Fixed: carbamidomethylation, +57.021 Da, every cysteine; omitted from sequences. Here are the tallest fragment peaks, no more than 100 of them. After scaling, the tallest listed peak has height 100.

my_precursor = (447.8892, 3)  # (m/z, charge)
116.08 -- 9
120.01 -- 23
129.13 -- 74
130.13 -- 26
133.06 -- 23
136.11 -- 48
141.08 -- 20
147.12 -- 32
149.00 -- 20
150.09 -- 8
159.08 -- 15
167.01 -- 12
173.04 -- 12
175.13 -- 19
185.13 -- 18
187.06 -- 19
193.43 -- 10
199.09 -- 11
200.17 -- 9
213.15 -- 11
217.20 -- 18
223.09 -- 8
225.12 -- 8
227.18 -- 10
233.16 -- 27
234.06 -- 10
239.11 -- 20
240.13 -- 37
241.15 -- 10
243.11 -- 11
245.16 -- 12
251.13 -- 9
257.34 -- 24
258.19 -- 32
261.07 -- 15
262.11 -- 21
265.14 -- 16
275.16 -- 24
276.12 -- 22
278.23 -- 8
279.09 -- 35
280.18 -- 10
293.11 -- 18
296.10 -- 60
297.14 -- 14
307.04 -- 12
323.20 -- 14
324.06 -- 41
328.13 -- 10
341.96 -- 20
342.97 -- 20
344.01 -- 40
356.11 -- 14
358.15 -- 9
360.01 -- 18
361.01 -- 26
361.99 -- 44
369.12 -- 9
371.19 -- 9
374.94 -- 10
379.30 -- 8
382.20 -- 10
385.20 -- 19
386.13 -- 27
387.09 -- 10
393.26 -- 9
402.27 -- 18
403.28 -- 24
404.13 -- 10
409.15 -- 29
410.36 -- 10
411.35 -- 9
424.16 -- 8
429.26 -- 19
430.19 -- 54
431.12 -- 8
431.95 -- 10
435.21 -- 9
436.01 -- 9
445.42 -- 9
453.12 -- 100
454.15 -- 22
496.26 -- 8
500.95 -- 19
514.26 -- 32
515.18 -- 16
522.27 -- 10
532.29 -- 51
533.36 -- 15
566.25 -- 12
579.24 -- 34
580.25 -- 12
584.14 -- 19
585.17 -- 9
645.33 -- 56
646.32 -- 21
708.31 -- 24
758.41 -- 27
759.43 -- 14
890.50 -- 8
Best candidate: CYEMLLEQKK (prob. 0.99)
Chemical formula: C58H96N14O18S2; Theoretical neutral mass: 1340.6468 Da; Mass error: -0.8 ppm; Bonds covered: 8 of 9; Precursor neutral mass: 1340.646 Da; Residues whose order the peaks leave open: C1-Y2
Assignments: {"147.12": "y1+", "275.16": "y2+", "403.28": "y3+", "532.29": "y4+", "645.33": "y5+", "323.20": "y5++", "758.41": "y6+", "445.42": "y7++", "324.06": "b2+", "453.12": "b3+", "584.14": "b4+", "129.13": "y1-H2O+", "258.19": "y2-NH3+", "385.20": "y3-H2O+", "133.06": "a1+", "296.10": "a2+", "136.11": "Imm-Y", "454.15": "b3+ iso1", "533.36": "y4+ iso1", "585.17": "b4+ iso1", "646.32": "y5+ iso1", "759.43": "y6+ iso1"}

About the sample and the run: The sample was sourced from Plasmodium berghei anka. Conditions of this sample: strain: ANKA. Fragments were measured at unit resolution, so match them within 0.5 m/z.